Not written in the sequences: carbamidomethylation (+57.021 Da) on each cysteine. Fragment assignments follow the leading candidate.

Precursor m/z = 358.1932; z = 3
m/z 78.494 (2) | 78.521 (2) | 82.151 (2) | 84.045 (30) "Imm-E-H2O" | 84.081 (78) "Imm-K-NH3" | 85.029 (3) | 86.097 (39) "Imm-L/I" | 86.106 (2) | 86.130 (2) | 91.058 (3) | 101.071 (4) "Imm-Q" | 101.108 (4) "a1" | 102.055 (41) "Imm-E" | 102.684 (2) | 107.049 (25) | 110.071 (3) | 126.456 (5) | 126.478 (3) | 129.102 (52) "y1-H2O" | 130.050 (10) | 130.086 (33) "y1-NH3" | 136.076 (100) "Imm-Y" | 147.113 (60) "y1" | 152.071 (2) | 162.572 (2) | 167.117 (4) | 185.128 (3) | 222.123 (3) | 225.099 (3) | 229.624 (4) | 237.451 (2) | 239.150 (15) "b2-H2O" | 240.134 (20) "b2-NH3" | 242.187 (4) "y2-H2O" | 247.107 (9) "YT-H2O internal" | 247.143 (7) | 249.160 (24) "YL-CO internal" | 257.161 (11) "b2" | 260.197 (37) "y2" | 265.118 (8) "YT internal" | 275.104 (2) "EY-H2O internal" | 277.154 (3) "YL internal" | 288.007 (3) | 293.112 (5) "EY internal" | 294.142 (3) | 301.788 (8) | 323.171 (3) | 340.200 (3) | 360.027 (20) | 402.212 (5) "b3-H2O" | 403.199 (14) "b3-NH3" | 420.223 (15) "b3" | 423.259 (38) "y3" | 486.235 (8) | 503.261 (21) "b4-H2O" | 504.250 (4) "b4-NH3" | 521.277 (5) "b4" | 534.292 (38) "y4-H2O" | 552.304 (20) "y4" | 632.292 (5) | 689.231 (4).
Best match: KQYTEYLK (confidence 99%)
Monoisotopic mass: 1071.5601 Da | Explained intensity: 83% | Backbone bonds with an ion: 6 of 7 | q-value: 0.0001 | Organism: Sordaria macrospora | Neutral mass: 1071.558 Da | Residues the ladder does not order: K1-Q2

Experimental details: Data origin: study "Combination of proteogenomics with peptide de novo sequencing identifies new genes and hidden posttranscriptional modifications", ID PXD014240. The sample derives from Sordaria macrospora. Conditions of this sample: strain: R19027 (wild type); genotype: wild type; genome: PRJNA391581; material: mycelium; time: 7 days; medium: BMM liquid medium; method: trypsin digestion, pH 8. Proteins were cut into peptides with trypsin.